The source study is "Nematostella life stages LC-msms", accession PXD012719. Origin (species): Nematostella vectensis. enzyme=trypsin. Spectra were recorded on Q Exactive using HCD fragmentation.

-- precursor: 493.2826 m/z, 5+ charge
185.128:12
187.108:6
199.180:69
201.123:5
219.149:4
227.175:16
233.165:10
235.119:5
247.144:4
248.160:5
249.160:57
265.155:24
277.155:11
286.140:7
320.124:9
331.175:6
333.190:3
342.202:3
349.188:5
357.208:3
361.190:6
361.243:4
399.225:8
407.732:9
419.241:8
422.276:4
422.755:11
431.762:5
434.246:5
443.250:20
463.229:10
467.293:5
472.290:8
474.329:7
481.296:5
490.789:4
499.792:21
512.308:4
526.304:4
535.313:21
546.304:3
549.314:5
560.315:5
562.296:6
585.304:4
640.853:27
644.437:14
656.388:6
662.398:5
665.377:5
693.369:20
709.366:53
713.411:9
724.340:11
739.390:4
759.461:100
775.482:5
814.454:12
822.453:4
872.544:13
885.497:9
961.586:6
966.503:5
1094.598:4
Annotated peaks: y3 +FKK at 422.276 | y5 +PH at 656.388 | y6 +G at 713.411 | y6²⁺ at 357.208 | y7 +T at 814.454 | y7²⁺ at 407.732 | y8 +A at 885.497 | y8²⁺ at 443.250 | y9²⁺ +L at 499.792 | y10²⁺ +A at 535.313 | b2 +SV at 187.108 | b5 +KPH at 549.314 | b6 +I at 662.398 | b7 +L at 775.482 | b8²⁺ +S at 431.762 | b9 +V at 961.586 | b9²⁺ at 481.296 | b12²⁺ +FGD at 640.853 | b21²⁺ at 1094.598 | y8-H2O²⁺ at 434.246 | y9-H2O²⁺ at 490.789 | y10-H2O²⁺ at 526.304 | b8-H2O²⁺ at 422.755 | b9-H2O²⁺ at 472.290 | int GDI at 286.140 | int FGD at 320.124
Putative peptide: SVKPHILSVFGDIALATGPHFKK (very strong, 99%)
Molecular formula: C116H184N30O29; Calculated mass: 2461.3846 Da; Error: -3.2 ppm; Intensity explained: 30%; Backbone bonds with an ion: 15 of 22; From protein: Importin N-terminal domain-containing protein (NEMVEDRAFT_v1g182805, A7RWP4); Residues: 708-730; Species: Nematostella vectensis
Further peaks fit a co-eluting peptide: LIDGILLTK, charge 2, m/z 493.32; its peaks: b2 at 227.175 | y2 at 248.160 | b3 at 342.202 | y3 at 361.243 | b4 at 399.225 | y4 at 474.329 | b5 at 512.308 | y6 at 644.437 | y7 at 759.461 | y8 at 872.544